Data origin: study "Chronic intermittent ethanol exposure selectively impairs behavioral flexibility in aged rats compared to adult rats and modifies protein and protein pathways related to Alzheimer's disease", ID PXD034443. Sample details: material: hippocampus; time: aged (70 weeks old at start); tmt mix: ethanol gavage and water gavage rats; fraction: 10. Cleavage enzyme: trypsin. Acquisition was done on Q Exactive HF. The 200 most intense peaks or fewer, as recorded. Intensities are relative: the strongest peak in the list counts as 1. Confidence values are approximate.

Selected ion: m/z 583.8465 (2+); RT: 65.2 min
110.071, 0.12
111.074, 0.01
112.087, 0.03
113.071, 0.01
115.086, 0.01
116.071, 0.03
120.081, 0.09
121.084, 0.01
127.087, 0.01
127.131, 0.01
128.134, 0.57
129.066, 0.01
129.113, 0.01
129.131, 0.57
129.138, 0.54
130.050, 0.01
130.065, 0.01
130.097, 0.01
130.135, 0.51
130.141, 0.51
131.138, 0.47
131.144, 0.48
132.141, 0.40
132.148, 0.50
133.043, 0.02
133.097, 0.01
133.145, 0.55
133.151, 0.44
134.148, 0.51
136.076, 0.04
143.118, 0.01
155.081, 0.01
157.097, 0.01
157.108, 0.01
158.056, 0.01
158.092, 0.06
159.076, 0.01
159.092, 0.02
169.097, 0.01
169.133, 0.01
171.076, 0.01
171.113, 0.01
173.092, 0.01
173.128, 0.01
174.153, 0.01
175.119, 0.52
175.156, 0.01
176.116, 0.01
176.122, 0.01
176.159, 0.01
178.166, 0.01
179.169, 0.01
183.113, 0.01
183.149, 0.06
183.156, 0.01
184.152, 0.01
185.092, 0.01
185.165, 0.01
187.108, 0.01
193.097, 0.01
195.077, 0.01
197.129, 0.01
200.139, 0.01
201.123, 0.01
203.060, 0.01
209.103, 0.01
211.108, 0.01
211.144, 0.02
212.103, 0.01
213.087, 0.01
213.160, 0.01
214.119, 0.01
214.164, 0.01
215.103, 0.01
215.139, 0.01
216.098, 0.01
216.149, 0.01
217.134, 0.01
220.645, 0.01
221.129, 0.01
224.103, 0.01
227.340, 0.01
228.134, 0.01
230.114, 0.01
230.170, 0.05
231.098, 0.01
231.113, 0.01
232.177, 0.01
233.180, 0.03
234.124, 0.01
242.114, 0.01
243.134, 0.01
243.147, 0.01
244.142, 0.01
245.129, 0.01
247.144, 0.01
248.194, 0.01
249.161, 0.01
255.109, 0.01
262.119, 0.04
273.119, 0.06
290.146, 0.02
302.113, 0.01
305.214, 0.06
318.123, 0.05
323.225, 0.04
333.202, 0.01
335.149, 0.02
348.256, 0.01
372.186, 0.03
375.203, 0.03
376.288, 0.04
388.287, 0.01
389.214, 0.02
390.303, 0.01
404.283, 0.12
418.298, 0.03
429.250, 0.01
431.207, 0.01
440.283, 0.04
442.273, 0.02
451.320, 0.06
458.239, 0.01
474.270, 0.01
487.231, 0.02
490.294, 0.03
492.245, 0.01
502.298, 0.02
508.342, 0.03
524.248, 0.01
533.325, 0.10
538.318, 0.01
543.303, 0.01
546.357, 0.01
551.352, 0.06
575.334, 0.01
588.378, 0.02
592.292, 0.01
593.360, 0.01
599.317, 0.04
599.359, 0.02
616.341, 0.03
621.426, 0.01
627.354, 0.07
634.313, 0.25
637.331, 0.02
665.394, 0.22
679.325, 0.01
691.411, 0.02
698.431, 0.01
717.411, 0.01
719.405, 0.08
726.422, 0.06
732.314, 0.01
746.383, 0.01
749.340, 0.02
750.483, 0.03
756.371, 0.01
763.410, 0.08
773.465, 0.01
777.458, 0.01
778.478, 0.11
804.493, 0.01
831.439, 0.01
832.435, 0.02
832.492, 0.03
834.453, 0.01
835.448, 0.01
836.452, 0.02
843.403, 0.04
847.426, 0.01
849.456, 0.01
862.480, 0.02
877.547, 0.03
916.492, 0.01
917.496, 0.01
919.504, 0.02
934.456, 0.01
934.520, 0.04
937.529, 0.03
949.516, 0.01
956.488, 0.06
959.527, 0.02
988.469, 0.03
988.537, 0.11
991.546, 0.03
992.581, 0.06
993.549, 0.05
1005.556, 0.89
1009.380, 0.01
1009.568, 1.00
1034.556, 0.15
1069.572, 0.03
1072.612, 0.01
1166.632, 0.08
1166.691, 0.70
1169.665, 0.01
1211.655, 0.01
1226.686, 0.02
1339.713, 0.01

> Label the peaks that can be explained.
175.119 [y1 +R], 290.146 [y2 +D], 389.214 [y3 +V], 502.298 [y4 +I], 616.341 [y5 +N], 763.410 [y6 +F], 404.283 [b1 +(tmtpro)-V], 551.352 [b2 +F], 665.394 [b3 +N], 778.478 [b4 +I], 877.547 [b5 +V], 992.581 [b6 +D], 157.108 [y1-H2O], 158.092 [y1-NH3], 273.119 [y2-NH3], 372.186 [y3-NH3], 599.317 [y5-NH3], 746.383 [y6-NH3], 376.288 [a1], 750.483 [a4], 575.334 [prec-NH3++], 1166.691 [prec], 375.203 [internal FNI], 474.270 [internal FNIV], 112.087 [imm. R-NH3], 120.081 [imm. F], 129.113 [imm. R], 305.214 [cleaved tag], 127.131 [reporter], 128.134 [reporter], 129.131 [reporter], 129.138 [reporter], 130.135 [reporter], 130.141 [reporter], 131.138 [reporter], 131.144 [reporter], 132.141 [reporter], 132.148 [reporter], 133.145 [reporter], 133.151 [reporter], 134.148 [reporter], 121.084 [imm. F 13C], 176.122 [y1 13C]

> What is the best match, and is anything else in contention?
(tmtpro)-VFNIVDR
Estimated confidence: very strong, 99%

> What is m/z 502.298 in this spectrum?
The peak at m/z 502.298 is the ion y4, which here means the last 4 residues (IVDR), charge 1+.